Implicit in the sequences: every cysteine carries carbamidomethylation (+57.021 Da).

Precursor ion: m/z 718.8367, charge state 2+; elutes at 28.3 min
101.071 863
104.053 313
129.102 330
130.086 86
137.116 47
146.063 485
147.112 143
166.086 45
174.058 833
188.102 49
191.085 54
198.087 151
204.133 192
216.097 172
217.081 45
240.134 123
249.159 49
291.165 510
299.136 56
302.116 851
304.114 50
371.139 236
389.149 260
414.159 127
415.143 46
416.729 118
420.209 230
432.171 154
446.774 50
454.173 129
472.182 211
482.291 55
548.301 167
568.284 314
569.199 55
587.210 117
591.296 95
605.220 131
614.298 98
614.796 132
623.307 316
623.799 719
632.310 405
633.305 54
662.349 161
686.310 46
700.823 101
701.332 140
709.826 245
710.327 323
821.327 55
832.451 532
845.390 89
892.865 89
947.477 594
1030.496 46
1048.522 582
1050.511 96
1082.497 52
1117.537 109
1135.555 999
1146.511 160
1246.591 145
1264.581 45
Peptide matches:
- [Acetyl]-MQSTDLGNKESGK, near certain, 99%
Modifications: acetylation on the N-terminus
Elemental formula: C57H97N17O24S
Monoisotopic mass: 1435.6613 Da
Protein match: TBC1 domain family member 31 (TBC1D31, Q96DN5)
Protein's organism: Homo sapiens
Residues the ladder does not order: L6-G7
Peaks accounted for: 147.112 is y1, 204.133 is y2, 291.165 is y3, 420.209 is y4, 548.301 is y5, 662.349 is y6, 832.451 is y8, 416.729 is y8^2, 947.477 is y9, 1048.522 is y10, 1135.555 is y11, 568.284 is y11^2, 632.310 is y12^2, 174.058 is b1, 302.116 is b2, 389.149 is b3, 605.220 is b5, 1146.511 is b10, 129.102 is y1-H2O, 130.086 is y1-NH3, 1117.537 is y11-H2O, 1246.591 is y12-NH3, 623.307 is y12-H2O^2, 623.799 is y12-NH3^2, 371.139 is b3-H2O, 472.182 is b4-H2O, 587.210 is b5-H2O, 146.063 is a1, 709.826 is parent-H2O^2, 710.327 is parent-NH3^2, 188.102 is int. QS-CO, 198.087 is int. QS-H2O, 216.097 is int. QS, 217.081 is int. TD, 304.114 is int. STD, 432.171 is int. QSTD, 101.071 is imm. Q, 104.053 is imm. M

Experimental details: The biological source of the sample is Homo sapiens. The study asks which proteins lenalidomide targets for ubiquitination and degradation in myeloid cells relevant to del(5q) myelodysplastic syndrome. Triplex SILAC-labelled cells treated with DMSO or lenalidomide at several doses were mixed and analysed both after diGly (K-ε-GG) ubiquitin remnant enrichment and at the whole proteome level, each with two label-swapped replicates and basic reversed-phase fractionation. Digestion of the proteins employed trypsin. The peptide ions were fragmented by HCD.